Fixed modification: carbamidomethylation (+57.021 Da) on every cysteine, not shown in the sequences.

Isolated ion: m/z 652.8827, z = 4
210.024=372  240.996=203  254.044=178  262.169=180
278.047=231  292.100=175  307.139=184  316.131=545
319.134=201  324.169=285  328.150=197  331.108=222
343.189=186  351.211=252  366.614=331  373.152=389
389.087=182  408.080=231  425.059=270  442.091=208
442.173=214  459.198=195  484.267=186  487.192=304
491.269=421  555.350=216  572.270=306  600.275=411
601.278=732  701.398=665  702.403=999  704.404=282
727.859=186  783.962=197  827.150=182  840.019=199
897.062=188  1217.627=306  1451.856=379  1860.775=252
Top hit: ISNFDQLLILPPVRDAVKEIISK - 0.60; alternatively something unlisted - 0.40
Neutral mass: 2607.502 Da
Fragment matches: 1451.856 is y13

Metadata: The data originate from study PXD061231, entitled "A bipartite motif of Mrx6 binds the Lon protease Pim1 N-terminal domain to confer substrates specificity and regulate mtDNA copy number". Organism(s): Saccharomyces cerevisiae. Proteolysis was carried out with trypsin. The instrument was impact II. Processing: isotope clusters collapsed and converted to charge 1; other peaks left as measured.